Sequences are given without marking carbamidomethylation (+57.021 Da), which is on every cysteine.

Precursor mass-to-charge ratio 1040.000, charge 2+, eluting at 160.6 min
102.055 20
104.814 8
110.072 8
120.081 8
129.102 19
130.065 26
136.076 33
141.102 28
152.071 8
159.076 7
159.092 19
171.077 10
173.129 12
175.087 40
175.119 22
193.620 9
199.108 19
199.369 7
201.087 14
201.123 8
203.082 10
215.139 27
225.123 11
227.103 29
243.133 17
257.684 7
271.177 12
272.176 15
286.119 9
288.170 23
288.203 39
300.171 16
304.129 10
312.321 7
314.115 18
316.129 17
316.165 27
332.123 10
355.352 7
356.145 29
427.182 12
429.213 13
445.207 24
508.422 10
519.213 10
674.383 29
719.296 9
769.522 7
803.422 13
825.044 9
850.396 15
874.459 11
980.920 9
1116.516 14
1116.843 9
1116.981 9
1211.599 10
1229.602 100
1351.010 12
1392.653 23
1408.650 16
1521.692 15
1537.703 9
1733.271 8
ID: IW[Oxidation]ELEYPEEAEASLDRL
Estimated probability: 0.70
Other possibilities: another sequence or form, probability 0.30
Measured neutral mass: 2077.985 Da
Assigned peaks: imm(E) (102.06); imm(Y) (136.08); imm(W) (159.09); y2-NH3 (271.18); a2 (288.17); y2 (288.20); b2 (316.17); internal-PEE (356.15); internal-PEEA (427.18); b3 (445.21); y6 (674.38); y7 (803.42); b6 (850.40); y8 (874.46); y11-H2O (1211.60); y11 (1229.60); y12 (1392.65); y13 (1521.69)

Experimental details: Organism of origin: Brugia malayi. Sample details: material: whole worms; time: adult male; treatment: PNGase F deglycosylation in 18O water; extract: total tryptic peptides (no enrichment). Protease used: trypsin. Source instrument: Q Exactive.